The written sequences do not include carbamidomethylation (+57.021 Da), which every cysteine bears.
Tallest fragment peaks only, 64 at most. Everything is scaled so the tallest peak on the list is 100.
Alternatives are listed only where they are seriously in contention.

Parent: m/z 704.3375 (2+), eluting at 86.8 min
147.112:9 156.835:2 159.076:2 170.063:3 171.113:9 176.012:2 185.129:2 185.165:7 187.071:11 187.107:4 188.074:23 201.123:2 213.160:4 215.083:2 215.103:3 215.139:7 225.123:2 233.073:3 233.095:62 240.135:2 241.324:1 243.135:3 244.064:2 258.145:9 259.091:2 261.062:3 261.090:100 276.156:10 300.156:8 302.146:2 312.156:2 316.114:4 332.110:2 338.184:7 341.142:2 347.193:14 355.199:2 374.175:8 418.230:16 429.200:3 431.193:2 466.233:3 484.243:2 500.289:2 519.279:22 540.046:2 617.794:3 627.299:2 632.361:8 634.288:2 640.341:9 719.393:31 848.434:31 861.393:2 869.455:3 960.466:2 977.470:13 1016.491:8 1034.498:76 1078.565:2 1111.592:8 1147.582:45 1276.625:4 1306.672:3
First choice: MELGEESLTAAEK (prob. 99%)
PTMs: none
Explained intensity: 81%
Protein: Transporter (B9G79_04070, A0A1Z3N5N6)
Order not shown by the fragments: none
Labelled peaks: b2 (261.090), y10 (1034.498), a2 (233.095), y11 (1147.582), y8 (848.434), y7 (719.393), y5 (519.279), y4 (418.230), y3 (347.193), y9 (977.470), internal GE (187.071), y2 (276.156), y1 (147.112), y2-H2O (258.145), internal LG (171.113), y6 (632.361), internal ELG (300.156), b3 (374.175), y10-H2O (1016.491), internal LT (215.139), y12 (1276.625), internal GEE (316.114), internal EL (243.135), internal ELGE (429.200), internal EL-H2O (225.123), internal EE (259.091), internal SL (201.123), b4 (431.193), internal GE-CO (159.076)

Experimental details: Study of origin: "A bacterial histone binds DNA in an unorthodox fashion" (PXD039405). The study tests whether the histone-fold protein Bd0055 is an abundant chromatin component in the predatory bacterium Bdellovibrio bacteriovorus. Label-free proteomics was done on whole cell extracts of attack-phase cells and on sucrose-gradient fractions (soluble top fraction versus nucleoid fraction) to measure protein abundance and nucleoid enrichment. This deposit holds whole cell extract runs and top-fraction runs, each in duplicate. Sample details: organism: Bdellovibrio bacteriovorus; material: cells; extract: whole cell extract; method: Q Exactive, HCD, 120 min gradient. Enzyme: trypsin. For these spectra the fragmentation method was HCD.